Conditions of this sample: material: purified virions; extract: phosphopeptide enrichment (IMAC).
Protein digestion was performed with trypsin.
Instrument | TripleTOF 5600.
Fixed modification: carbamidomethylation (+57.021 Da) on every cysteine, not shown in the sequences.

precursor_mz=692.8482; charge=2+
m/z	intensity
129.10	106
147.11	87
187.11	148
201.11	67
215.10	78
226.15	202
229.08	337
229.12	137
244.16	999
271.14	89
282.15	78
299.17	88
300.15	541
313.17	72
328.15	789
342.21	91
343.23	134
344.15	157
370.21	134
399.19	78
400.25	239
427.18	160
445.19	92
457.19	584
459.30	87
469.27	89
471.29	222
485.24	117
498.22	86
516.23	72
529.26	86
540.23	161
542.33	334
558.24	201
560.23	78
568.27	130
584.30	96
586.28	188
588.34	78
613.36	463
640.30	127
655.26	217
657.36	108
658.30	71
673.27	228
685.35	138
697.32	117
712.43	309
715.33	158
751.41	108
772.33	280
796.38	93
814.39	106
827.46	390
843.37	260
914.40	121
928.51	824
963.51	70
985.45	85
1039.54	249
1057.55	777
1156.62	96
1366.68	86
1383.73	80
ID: [+42.0106]-ADVETDVAAAGVPK
Est. probability: 99%
Close rivals: -
Formula: C59H97N15O23
Theoretical neutral mass: 1383.6882 Da
Mass error: -4.6 ppm
Matched intensity: 71%
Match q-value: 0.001
Measured neutral mass: 1383.682 Da
Marked peaks:
129.10	106	y(1)-H2O
147.11	87	y(1)
187.11	148	?
201.11	67	?
215.10	78	?
226.15	202	?
229.08	337	b(2)
229.12	137	?
244.16	999	y(2)
271.14	89	int AAAG
282.15	78	?
299.17	88	int AAGV
300.15	541	a(3)
313.17	72	?
328.15	789	b(3)
342.21	91	?
343.23	134	y(3)
344.15	157	?
370.21	134	?
399.19	78	?
400.25	239	y(4)
427.18	160	?
445.19	92	int DVET
457.19	584	b(4)
459.30	87	?
469.27	89	?
471.29	222	y(5)
485.24	117	?
498.22	86	?
516.23	72	?
529.26	86	?
540.23	161	b(5)-H2O
542.33	334	y(6)
558.24	201	b(5)
560.23	78	?
568.27	130	?
584.30	96	?
586.28	188	?
588.34	78	?
613.36	463	y(7)
640.30	127	?
655.26	217	b(6)-H2O
657.36	108	?
658.30	71	?
673.27	228	b(6)
685.35	138	?
697.32	117	?
712.43	309	y(8)
715.33	158	?
751.41	108	?
772.33	280	b(7)
796.38	93	?
814.39	106	?
827.46	390	y(9)
843.37	260	b(8)
914.40	121	b(9)
928.51	824	y(10)
963.51	70	?
985.45	85	b(10)
1039.54	249	y(11)-H2O
1057.55	777	y(11)
1156.62	96	y(12)
1366.68	86	?
1383.73	80	?